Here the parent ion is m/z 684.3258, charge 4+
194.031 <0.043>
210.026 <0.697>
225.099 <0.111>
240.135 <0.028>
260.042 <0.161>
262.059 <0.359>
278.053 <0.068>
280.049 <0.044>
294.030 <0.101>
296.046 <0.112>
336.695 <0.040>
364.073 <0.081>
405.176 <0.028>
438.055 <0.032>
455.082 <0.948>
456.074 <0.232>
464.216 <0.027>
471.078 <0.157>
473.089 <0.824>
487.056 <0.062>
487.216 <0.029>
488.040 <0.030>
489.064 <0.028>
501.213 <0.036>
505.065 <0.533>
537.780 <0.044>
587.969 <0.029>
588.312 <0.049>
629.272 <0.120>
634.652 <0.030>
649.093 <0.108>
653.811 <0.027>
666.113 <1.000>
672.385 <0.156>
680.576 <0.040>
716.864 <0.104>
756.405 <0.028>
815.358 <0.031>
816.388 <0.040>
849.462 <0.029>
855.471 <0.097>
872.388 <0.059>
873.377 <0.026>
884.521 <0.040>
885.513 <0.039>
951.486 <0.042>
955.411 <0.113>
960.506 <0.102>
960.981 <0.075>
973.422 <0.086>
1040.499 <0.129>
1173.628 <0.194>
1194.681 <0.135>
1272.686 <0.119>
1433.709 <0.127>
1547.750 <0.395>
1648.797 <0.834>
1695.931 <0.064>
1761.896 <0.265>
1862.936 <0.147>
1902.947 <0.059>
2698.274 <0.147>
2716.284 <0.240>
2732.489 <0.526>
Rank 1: SHFEQWGTLTDC[+57.0215]VVMRDPNTK[+57.0215]R, probability 0.70
Neutral mass: 2733.274 Da
Labelled peaks:
194.031 <0.043> ?
210.026 <0.697> ?
225.099 <0.111> b2
240.135 <0.028> ?
260.042 <0.161> ?
262.059 <0.359> ?
278.053 <0.068> ?
280.049 <0.044> ?
294.030 <0.101> ?
296.046 <0.112> ?
336.695 <0.040> y5(2+)
364.073 <0.081> ?
405.176 <0.028> ?
438.055 <0.032> ?
455.082 <0.948> ?
456.074 <0.232> ?
464.216 <0.027> ?
471.078 <0.157> ?
473.089 <0.824> ?
487.056 <0.062> ?
487.216 <0.029> b8(2+)
488.040 <0.030> ?
489.064 <0.028> ?
501.213 <0.036> b4
505.065 <0.533> ?
537.780 <0.044> y8(2+)
587.969 <0.029> y14(3+)
588.312 <0.049> ?
629.272 <0.120> b5
634.652 <0.030> ?
649.093 <0.108> ?
653.811 <0.027> ?
666.113 <1.000> ?
672.385 <0.156> y5
680.576 <0.040> ?
716.864 <0.104> y11(2+)
756.405 <0.028> ?
815.358 <0.031> b6
816.388 <0.040> y13-NH3(2+)
849.462 <0.029> ?
855.471 <0.097> ?
872.388 <0.059> ?
873.377 <0.026> ?
884.521 <0.040> ?
885.513 <0.039> ?
951.486 <0.042> y16-H2O(2+)
955.411 <0.113> b8-H2O
960.506 <0.102> ?
960.981 <0.075> ?
973.422 <0.086> b8
1040.499 <0.129> ?
1173.628 <0.194> y9
1194.681 <0.135> ?
1272.686 <0.119> y10
1433.709 <0.127> ?
1547.750 <0.395> y12
1648.797 <0.834> y13
1695.931 <0.064> ?
1761.896 <0.265> y14
1862.936 <0.147> y15
1902.947 <0.059> y16-NH3
2698.274 <0.147> ?
2716.284 <0.240> ?
2732.489 <0.526> ?

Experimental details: Derived from Homo sapiens. Cleaved with trypsin. Measured on Orbitrap Exploris 480. Fragment peaks have been charge-reduced to 1+ wherever their charge could be determined.